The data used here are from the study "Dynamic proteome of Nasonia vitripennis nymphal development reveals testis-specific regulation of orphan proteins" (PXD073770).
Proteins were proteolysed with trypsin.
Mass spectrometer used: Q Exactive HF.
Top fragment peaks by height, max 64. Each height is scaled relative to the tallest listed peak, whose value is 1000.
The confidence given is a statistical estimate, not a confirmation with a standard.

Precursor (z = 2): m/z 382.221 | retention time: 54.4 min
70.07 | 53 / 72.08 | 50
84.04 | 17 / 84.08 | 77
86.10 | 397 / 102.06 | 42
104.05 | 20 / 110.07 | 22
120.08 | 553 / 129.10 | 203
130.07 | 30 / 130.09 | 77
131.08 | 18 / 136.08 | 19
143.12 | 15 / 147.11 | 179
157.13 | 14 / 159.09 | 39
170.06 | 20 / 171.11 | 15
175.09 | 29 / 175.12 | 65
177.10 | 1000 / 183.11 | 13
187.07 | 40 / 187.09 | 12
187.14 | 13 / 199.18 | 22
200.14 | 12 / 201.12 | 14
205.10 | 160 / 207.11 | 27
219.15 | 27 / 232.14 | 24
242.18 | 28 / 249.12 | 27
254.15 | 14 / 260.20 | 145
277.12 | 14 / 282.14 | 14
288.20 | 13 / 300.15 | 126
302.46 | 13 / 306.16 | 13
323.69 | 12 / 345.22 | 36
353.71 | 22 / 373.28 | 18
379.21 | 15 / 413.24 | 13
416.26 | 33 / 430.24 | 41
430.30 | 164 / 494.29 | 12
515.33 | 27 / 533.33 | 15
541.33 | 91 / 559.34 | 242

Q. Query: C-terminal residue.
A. Lysine, symbol K.

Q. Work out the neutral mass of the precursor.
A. (m/z − 1.00728) × 2 = 762.427 Da.

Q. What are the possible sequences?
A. GFEGLLK
Chance of being right: 99%

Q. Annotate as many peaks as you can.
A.
a2+ 177.10
imm(F) 120.08
imm(L/I) 86.10
y5+ 559.34
y1-H2O+ 129.10
y1+ 147.11
y4+ 430.30
b2+ 205.10
y2+ 260.20
internal EGL 300.15
y5-H2O+ 541.33
imm(K-NH3) 84.08
y1-NH3+ 130.09
imm(E) 102.06
internal EG 187.07
y2-H2O+ 242.18
internal FE-CO 249.12
y6++ 353.71
y3+ 373.28
imm(E-H2O) 84.04
internal GL 171.11
internal GL-CO 143.12
internal FE 277.12
internal EGL-H2O 282.14
internal EGLL 413.24
b2-H2O+ 187.09

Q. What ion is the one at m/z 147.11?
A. What appears at m/z 147.11 is y1+, namely the last residue (K), charge 1+.

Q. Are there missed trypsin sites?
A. Missed cleavages: none.

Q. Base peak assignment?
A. The annotation at m/z 177.10 is a2+, which stands for the first 2 residues (GF), charge 1+, minus CO.